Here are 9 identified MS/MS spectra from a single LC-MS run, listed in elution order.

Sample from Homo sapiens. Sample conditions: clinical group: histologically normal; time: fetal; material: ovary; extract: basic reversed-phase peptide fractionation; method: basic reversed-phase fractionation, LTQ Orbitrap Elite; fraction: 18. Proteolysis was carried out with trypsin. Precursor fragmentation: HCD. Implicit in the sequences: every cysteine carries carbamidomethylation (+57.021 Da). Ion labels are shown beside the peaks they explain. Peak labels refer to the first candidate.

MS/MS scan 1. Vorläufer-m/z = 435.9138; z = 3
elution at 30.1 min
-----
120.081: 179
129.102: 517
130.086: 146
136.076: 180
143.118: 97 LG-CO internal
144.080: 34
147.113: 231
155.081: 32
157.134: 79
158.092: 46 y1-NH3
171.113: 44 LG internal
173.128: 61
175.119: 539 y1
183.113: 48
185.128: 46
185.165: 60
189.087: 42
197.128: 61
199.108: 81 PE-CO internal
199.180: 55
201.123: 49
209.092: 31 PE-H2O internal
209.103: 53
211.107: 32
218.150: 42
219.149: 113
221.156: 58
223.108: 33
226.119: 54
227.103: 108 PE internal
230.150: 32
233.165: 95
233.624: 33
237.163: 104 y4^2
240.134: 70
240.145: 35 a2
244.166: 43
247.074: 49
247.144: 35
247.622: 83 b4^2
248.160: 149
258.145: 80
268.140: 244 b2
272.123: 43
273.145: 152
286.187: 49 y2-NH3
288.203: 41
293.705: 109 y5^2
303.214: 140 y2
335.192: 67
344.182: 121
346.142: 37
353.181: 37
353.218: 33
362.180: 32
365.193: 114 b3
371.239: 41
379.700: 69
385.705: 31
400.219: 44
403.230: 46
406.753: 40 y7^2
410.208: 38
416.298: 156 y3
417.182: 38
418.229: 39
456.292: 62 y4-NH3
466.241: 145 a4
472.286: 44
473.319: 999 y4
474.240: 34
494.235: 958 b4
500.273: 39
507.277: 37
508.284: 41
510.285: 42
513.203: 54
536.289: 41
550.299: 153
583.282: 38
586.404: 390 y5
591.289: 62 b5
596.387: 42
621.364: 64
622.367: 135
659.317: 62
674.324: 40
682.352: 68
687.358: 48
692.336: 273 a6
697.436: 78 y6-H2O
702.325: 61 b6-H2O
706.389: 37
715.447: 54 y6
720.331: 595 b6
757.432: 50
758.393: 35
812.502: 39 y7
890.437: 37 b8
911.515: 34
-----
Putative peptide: (pyro)-QRPEPELGLKR
Estimated confidence: 99%
Intensity explained: 54%
Bonds covered: 9 of 10
Protein's organism: Homo sapiens

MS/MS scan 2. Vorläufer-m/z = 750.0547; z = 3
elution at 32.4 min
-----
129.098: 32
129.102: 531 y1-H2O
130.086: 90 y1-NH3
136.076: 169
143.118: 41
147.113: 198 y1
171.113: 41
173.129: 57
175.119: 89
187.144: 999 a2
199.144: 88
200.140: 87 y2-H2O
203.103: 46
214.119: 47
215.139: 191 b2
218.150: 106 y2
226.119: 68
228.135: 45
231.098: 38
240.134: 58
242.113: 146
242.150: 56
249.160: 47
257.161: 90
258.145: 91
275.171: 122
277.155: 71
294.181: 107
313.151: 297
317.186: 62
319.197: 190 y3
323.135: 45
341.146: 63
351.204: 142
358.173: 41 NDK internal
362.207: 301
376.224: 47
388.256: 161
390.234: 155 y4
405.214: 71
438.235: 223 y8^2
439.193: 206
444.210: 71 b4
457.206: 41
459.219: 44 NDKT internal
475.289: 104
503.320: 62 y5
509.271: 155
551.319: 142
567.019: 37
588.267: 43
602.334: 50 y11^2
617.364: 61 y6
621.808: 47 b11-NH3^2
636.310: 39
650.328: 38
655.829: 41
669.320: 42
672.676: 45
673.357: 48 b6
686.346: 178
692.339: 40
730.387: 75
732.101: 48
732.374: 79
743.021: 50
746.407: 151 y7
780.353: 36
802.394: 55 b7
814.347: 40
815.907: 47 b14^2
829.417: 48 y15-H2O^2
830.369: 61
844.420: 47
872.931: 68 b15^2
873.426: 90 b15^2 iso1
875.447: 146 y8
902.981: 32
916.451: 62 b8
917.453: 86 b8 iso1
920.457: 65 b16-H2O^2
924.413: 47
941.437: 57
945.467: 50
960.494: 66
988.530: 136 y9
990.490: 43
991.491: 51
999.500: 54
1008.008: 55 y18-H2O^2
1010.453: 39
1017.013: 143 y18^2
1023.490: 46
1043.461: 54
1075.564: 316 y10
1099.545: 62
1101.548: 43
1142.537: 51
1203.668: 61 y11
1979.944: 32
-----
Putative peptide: TLNDKTENQKSLEENLATAK picked at isotope +1
Estimated confidence: 90%
Intensity explained: 48%
Bonds covered: 16 of 19
Protein's organism: Homo sapiens

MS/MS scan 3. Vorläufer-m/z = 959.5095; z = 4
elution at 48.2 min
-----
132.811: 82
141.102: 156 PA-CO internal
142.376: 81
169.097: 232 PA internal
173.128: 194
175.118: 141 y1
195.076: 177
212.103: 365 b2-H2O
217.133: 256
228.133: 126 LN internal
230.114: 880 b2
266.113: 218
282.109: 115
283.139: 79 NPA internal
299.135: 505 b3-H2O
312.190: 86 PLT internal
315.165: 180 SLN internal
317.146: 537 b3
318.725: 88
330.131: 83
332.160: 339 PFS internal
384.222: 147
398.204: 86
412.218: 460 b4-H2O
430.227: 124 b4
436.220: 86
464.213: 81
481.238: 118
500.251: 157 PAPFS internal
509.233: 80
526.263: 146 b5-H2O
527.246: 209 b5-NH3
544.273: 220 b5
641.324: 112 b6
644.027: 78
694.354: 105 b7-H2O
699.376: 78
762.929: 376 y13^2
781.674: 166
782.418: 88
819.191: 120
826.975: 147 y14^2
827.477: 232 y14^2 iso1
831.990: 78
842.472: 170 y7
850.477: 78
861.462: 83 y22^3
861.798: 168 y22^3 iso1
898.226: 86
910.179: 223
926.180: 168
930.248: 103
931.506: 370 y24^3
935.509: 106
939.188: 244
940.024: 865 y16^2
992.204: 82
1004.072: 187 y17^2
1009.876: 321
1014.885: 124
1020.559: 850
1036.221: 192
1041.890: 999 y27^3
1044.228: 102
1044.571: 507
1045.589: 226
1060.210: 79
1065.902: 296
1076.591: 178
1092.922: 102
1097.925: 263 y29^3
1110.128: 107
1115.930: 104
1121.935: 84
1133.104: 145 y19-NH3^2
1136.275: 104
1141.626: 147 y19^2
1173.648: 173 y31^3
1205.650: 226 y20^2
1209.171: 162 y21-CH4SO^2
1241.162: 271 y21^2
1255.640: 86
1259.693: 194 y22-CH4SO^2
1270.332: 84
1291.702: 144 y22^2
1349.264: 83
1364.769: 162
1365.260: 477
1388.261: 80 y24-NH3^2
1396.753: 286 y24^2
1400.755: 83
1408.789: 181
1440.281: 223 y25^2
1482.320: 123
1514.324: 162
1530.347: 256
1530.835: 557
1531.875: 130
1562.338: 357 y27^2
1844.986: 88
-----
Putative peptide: TQSLNPAPFSPLTAQQM(ox)KPEKPSTLQRPQETVIR
Estimated confidence: 99%
Intensity explained: 55%
Bonds covered: 18 of 33
Protein's organism: Homo sapiens

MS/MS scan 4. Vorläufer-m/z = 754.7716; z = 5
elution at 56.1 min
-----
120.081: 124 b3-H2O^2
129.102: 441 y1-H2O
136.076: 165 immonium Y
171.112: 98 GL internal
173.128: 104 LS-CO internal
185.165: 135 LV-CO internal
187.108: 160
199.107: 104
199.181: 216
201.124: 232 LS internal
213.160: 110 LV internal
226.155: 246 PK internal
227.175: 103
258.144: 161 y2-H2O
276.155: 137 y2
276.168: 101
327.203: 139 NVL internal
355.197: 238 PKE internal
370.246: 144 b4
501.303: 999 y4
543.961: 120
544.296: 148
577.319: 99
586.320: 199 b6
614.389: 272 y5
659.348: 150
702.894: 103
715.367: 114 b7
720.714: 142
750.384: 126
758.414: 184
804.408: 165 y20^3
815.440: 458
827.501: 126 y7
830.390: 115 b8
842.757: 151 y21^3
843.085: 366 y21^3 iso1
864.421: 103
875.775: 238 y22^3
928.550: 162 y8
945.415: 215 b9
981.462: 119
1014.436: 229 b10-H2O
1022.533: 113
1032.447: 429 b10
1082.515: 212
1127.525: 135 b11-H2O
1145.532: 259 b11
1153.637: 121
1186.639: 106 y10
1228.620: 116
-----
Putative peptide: KAGLSEEDDSLVDVYYREGKEEAEETNVLPKEK
Estimated confidence: 90%
Intensity explained: 69%
Bonds covered: 15 of 32
Protein's organism: Homo sapiens

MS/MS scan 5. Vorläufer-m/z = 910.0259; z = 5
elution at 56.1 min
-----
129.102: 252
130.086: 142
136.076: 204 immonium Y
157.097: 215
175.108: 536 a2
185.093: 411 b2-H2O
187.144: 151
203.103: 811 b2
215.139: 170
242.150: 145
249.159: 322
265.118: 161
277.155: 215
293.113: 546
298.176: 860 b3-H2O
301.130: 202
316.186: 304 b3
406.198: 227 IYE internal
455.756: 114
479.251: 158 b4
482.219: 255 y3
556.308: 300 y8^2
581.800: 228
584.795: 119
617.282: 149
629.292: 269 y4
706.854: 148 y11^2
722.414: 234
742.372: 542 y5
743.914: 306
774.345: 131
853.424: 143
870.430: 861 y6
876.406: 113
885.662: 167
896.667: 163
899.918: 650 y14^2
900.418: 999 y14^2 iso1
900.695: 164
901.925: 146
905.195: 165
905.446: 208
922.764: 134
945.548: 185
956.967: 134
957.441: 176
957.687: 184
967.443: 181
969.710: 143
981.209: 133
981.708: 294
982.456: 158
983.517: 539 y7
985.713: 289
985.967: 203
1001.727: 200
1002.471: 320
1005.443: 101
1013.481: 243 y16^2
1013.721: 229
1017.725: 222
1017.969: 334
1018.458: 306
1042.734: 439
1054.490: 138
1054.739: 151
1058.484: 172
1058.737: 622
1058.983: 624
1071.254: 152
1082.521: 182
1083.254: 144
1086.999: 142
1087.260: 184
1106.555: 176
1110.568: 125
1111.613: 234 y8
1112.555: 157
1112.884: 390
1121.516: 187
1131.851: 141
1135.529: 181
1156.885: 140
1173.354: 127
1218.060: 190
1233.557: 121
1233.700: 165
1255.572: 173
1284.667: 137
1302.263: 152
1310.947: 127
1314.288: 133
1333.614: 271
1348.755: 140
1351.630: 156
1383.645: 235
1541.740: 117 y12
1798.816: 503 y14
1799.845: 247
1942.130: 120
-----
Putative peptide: TTIYEIQDDRGKM(ox)DVVGTGQCHNIPCEEGDKLQLFCFR
Estimated confidence: 90%
Intensity explained: 37%
Bonds covered: 13 of 37
Protein's organism: Homo sapiens

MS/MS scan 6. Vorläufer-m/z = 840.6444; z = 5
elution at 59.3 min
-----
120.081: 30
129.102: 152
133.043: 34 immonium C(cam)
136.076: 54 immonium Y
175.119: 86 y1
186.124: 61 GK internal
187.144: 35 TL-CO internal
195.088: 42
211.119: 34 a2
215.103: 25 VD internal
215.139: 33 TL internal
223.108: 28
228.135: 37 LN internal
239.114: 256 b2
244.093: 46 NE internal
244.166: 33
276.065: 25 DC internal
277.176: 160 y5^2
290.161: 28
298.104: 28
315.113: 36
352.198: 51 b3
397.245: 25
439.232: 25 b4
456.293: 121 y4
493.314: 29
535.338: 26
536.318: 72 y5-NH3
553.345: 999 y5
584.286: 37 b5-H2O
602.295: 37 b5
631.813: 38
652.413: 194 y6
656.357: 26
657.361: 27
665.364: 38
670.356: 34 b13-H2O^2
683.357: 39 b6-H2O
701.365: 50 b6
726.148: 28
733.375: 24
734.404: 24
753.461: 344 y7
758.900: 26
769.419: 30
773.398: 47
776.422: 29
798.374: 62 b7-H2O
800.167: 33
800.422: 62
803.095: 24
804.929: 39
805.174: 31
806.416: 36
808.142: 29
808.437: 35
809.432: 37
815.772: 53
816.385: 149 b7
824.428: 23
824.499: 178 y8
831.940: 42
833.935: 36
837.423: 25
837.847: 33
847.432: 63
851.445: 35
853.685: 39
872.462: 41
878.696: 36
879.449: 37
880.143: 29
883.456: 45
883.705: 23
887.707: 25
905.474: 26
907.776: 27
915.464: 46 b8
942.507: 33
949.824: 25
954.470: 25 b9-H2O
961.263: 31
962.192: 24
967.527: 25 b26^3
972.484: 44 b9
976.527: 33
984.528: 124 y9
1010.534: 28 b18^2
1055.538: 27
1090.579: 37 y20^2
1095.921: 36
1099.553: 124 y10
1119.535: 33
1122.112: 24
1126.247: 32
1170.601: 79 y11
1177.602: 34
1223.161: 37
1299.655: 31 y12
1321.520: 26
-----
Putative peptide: HTLSYVDVGTGKVTLEYRPVIDKTLNEADCATVPPAIR
Estimated confidence: 99%
Intensity explained: 64%
Bonds covered: 19 of 37
Protein's organism: Homo sapiens

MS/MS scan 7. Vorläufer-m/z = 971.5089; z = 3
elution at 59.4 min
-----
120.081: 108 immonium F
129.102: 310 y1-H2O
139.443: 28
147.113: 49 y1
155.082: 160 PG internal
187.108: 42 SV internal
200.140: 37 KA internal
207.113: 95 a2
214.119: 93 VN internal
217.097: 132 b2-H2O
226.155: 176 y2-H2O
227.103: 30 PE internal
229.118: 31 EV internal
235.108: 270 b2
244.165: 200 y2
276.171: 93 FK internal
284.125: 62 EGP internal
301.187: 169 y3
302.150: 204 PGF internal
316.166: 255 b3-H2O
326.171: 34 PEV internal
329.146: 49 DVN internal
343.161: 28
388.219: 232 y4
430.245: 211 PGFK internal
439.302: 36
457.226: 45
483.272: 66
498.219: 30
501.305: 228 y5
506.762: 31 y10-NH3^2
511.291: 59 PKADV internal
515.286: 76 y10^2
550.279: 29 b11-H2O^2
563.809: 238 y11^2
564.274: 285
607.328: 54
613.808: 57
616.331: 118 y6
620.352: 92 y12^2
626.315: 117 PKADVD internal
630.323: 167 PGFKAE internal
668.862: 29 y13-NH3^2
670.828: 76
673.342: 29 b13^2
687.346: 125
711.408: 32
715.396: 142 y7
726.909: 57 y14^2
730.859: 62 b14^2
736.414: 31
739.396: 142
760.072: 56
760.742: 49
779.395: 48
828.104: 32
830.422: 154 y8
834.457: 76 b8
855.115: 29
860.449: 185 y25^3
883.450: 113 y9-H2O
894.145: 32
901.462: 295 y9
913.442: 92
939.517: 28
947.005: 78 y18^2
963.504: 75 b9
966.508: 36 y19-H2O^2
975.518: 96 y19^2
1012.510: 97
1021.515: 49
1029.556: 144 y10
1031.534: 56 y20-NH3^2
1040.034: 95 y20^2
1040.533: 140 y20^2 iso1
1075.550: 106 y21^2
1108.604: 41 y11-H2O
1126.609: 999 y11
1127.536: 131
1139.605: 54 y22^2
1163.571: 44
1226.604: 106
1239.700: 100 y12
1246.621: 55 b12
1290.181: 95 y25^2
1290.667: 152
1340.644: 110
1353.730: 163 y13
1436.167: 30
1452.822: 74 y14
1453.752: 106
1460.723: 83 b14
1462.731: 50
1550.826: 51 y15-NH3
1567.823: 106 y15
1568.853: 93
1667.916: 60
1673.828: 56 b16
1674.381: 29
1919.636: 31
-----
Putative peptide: FSVPGFKAEGPEVDVNLPKADVDISGPK
Estimated confidence: 99%
Intensity explained: 76%
Bonds covered: 23 of 27
Protein's organism: Homo sapiens

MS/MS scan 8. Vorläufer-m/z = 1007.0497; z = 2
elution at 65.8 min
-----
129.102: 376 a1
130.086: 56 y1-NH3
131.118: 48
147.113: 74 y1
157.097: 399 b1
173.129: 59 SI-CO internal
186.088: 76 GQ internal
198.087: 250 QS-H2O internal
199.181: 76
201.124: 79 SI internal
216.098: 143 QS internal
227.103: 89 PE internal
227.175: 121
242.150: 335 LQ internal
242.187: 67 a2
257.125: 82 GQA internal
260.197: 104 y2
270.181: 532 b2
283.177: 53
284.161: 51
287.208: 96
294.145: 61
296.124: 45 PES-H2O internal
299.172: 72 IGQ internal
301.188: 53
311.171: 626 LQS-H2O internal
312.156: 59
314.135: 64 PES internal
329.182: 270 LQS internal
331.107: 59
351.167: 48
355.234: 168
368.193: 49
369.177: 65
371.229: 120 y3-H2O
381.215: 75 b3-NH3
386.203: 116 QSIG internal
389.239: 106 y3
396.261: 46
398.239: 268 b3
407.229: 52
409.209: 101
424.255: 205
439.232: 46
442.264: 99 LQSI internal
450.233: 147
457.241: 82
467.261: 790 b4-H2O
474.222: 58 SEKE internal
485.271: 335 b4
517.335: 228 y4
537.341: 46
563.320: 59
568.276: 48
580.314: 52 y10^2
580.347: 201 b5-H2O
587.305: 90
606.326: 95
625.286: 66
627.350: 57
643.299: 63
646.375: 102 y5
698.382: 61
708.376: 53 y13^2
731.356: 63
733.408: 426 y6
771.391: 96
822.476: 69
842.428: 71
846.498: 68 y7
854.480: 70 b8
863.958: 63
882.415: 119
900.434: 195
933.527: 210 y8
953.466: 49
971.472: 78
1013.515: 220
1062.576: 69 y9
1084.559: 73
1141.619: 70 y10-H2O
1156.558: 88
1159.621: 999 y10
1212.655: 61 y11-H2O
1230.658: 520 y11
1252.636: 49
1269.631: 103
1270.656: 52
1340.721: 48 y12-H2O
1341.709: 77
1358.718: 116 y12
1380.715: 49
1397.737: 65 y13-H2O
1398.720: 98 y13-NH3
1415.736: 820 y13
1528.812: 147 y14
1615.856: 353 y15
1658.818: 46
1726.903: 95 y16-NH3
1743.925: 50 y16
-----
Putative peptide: (carb)-LLQSIGQAPESISEKELK
Estimated confidence: 99%
Intensity explained: 74%
Bonds covered: 17 of 17
Protein's organism: Homo sapiens

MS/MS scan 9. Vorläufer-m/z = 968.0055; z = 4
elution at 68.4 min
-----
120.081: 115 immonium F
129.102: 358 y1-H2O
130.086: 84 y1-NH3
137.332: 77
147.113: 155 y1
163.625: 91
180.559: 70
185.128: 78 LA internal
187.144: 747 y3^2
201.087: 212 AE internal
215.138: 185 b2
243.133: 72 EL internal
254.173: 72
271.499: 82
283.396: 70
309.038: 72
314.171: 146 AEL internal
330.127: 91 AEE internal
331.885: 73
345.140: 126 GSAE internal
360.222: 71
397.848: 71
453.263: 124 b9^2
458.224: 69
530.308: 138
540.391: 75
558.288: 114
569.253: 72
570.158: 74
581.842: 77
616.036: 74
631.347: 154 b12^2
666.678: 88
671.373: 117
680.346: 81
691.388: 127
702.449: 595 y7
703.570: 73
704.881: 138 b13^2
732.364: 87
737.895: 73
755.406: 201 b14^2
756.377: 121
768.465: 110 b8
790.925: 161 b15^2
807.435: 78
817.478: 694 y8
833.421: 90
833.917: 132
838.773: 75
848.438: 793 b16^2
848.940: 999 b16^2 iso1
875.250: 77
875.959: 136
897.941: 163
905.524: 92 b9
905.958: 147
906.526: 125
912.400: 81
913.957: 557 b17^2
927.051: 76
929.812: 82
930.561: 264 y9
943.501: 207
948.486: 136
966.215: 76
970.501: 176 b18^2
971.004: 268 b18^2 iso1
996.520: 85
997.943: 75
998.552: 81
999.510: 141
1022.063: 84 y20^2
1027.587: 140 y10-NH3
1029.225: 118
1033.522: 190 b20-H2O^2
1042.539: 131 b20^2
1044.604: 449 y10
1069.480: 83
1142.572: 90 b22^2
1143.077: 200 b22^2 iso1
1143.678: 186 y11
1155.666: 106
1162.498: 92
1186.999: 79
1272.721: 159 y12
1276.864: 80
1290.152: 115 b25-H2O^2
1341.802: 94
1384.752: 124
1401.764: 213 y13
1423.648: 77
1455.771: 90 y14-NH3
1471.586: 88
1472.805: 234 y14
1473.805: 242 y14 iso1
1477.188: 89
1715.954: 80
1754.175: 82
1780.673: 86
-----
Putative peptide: TIGTKPVAHIDQFTADMLGSAELAEEVNLN(deam)GSGKLLK
Estimated confidence: 99%
Intensity explained: 65%
Bonds covered: 22 of 36
Protein's organism: Homo sapiens